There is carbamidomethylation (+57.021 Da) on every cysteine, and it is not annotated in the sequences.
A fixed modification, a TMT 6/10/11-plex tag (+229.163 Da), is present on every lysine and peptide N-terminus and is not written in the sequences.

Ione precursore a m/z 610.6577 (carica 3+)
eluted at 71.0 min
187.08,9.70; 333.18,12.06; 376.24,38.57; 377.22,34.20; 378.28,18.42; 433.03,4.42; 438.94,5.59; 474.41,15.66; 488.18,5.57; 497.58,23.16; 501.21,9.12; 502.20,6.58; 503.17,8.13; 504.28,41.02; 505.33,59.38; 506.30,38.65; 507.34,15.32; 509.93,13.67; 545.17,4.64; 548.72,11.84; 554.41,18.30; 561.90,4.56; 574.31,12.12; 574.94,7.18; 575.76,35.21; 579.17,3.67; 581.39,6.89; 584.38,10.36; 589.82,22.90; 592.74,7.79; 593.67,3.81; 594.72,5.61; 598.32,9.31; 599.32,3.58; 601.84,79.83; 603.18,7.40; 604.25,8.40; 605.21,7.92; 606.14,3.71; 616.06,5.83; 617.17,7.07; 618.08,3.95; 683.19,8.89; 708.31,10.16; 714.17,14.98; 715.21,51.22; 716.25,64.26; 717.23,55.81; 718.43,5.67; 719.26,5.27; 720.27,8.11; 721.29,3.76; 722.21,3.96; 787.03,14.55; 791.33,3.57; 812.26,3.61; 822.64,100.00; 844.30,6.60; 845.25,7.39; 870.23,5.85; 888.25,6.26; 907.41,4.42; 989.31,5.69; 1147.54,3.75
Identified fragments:
y2+: 187.08
b9++: 474.41
b10++: 509.93
b11++: 574.31
y7+: 683.19
b6+: 708.31
b15++: 787.03
y8+: 812.26
b16++: 822.64
b11+: 1147.54
Peptide: APAPAAPAAAEPQAEAPA, uncertain
Neutral mass: 1828.951 Da

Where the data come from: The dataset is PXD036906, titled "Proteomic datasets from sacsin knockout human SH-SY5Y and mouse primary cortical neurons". Sample from Mus musculus. For digestion, trypsin was used. Fragmentation = CID. MS2 resolution: low (0.5 m/z tolerance).